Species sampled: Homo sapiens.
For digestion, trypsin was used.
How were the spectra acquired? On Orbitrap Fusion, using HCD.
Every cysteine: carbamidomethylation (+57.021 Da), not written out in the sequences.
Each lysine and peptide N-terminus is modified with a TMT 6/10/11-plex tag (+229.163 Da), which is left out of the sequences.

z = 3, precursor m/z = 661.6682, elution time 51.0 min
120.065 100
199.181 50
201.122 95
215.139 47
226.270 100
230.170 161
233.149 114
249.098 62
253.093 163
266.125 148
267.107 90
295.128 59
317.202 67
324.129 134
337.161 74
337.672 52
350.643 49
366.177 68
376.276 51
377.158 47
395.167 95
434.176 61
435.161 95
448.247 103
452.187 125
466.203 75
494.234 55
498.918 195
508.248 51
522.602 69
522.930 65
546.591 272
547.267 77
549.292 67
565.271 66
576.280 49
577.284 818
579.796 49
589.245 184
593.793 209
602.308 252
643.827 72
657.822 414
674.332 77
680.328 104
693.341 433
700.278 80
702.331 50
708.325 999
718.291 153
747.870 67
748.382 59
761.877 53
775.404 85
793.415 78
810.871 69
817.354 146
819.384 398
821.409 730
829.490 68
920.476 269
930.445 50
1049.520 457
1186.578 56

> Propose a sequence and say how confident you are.
SMEMLVEHQAHDILT (confidence 0.99)

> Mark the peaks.
120.065 [y1], 215.139 [y2-H2O], 230.170 [tag ion], 233.149 [y2], 249.098 [int EH-H2O], 253.093 [int HD], 266.125 [int HQ], 267.107 [int EH], 317.202 [b1], 324.129 [int AHD], 337.161 [int HQA], 366.177 [int VEH], 377.158 [int EHQ-H2O], 395.167 [int EHQ], 452.187 [int QAHD], 466.203 [int EHQA], 494.234 [int VEHQ], 549.292 [a3], 577.284 [b3], 593.793 [b8²⁺], 657.822 [b9²⁺], 680.328 [a4], 693.341 [b10²⁺], 708.325 [b4], 761.877 [b11²⁺], 793.415 [a5], 810.871 [b12-NH3²⁺], 819.384 [b12²⁺], 821.409 [b5], 920.476 [b6], 1049.520 [b7], 1186.578 [b8]

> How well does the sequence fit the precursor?
The mass error is +1.2 ppm, as the calculated m/z is 661.6674.

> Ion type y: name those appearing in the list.
y1 and y2.

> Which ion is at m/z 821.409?
At m/z 821.409: b5, corresponding to the first 5 residues (SMEML), charge 1+.